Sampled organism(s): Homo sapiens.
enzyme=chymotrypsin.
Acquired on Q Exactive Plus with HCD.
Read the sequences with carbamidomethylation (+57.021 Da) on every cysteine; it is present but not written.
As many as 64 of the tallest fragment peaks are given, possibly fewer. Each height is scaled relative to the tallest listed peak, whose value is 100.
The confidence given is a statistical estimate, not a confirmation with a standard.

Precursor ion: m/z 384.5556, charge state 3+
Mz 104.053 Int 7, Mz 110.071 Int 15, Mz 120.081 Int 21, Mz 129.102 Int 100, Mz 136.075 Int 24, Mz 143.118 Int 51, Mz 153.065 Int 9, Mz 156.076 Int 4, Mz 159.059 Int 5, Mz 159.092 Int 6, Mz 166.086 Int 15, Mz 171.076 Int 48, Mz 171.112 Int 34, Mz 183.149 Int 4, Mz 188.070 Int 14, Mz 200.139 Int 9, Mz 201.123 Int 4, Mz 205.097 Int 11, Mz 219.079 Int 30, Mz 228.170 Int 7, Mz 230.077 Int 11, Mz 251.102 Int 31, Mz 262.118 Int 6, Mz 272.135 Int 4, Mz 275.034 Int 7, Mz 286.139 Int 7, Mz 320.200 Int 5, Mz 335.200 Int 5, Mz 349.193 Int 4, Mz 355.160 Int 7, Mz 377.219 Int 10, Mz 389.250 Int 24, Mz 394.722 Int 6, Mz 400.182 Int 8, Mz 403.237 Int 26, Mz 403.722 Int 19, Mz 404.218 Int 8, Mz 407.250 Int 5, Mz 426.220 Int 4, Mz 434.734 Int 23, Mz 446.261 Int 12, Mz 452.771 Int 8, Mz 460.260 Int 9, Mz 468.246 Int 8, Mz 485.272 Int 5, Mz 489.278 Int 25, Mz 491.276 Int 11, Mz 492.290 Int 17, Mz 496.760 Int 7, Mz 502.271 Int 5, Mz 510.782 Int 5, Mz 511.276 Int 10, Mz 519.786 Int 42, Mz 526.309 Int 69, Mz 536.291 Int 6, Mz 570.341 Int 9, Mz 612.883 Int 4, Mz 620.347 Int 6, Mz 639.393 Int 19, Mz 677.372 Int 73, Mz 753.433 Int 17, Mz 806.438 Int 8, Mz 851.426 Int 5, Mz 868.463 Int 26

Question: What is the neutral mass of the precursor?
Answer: In daltons, 1150.645, from (m/z − 1.00728) × 3.

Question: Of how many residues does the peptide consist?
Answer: 10 residues long.

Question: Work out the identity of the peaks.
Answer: 389.250 -> y3 | 526.309 -> y4 | 639.393 -> y5 | 320.200 -> y5++ | 753.433 -> y6 | 377.219 -> y6++ | 868.463 -> y7 | 434.734 -> y7++ | 491.276 -> y8++ | 519.786 -> y9++ | 171.112 -> b2 | 460.260 -> b8++ | 851.426 -> y7-NH3 | 426.220 -> y7-NH3++ | 510.782 -> y9-H2O++ | 511.276 -> y9-NH3++ | 143.118 -> a2 | 286.139 -> internal-GLD | 400.182 -> internal-GLDN | 407.250 -> internal-IHR | 110.071 -> imm H

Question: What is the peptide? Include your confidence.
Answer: {"LGLDNIHRIT": "99%"}